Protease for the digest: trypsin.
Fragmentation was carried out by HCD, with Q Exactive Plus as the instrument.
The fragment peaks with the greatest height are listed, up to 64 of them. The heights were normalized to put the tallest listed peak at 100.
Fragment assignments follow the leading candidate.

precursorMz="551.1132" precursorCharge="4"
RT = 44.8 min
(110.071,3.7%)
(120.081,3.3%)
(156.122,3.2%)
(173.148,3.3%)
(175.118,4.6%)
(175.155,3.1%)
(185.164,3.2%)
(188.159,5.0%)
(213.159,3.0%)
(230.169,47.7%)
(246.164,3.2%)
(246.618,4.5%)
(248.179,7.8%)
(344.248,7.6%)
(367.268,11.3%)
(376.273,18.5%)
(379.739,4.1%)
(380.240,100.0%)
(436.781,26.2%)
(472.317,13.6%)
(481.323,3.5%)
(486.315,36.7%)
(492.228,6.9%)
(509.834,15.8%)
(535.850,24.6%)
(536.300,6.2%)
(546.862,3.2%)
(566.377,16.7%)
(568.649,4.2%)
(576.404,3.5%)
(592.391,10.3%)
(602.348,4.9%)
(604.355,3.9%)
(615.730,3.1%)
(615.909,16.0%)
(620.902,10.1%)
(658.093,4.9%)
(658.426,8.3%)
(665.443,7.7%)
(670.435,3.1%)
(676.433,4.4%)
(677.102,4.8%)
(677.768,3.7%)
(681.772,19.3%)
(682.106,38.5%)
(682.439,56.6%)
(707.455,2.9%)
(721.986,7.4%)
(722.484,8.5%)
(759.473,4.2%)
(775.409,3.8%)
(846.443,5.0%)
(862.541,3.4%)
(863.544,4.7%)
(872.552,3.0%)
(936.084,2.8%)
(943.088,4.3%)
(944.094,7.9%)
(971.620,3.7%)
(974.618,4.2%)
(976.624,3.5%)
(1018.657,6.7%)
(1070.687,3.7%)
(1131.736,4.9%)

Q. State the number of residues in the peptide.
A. Residue count: 12.

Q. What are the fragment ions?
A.
y1+ +K[TMT6plex] 376.273
y2++ +K[TMT6plex] 367.268
y4++ +VE 481.323
y5+ +G 1018.657
y5++ 509.834
y6+ +L 1131.736
y6++ 566.377
y7++ +V 615.909
y8++ +V 665.443
y9++ +I 721.986
b3+ +[TMT6plex]-GK[TMT6plex]D 759.473
b3++ 380.240
b4+ +I 872.552
b4++ 436.781
b5+ +V 971.620
b5++ 486.315
b6+ +V 1070.687
b6++ 535.850
b7++ +L 592.391
b8++ +G 620.902
b9++ +V 670.435
y4-H2O++ 472.317
parent-NH3++++ 546.862
int IV-CO 185.164
int IV 213.159
cleaved tag 230.169
y9++ M+1 722.484

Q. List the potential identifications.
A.
  [TMT6plex]-GK[TMT6plex]DIVVLGVEK[TMT6plex]K[TMT6plex] (confidence 99%)

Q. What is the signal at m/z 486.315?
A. Peak m/z 486.315 -> b5++: the first 5 residues (GKDIV), charge 2+.

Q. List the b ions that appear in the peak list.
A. b3, b4, b5, b6, b7, b8 and b9.

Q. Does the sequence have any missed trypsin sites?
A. Uncut after K2 and K11; total 2.

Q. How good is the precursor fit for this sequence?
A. Since the calculated m/z is 551.1155, the error works out to -4.2 ppm.